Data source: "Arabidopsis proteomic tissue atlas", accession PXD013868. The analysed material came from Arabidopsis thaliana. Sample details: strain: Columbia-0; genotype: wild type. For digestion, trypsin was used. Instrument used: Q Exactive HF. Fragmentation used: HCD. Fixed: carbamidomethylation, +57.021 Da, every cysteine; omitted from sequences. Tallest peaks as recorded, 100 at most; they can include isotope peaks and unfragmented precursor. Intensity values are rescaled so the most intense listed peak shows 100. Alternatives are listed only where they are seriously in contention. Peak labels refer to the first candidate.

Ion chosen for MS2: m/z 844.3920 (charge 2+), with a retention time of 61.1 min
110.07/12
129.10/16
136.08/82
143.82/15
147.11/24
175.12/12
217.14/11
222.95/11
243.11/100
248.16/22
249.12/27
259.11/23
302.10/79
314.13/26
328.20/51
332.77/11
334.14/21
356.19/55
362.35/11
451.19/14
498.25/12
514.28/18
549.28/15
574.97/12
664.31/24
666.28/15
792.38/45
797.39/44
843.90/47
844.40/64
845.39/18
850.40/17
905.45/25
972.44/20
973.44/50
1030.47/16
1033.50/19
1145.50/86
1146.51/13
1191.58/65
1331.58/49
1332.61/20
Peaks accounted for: 147.11 is y1 +K, 549.28 is y5, 664.31 is y6 +D, 792.38 is y7 +Q, 905.45 is y8 +L, 1033.50 is y9 +Q, 1191.58 is y11 +GT, 334.14 is b3 +EFG, 129.10 is y1-H2O, 259.11 is b2-H2O, 249.12 is a2, 844.40 is p^2, 136.08 is Y immonium
Best match: EFGYGTQLQDSSEVK (almost certain)
Mods: none
Molecular formula: C73H110N18O28
Theoretical neutral mass: 1686.7737 Da
Error: -2.5 ppm
Explained intensity: 34%
Order taken from the database: E1-G3, G5-T6, S11-V14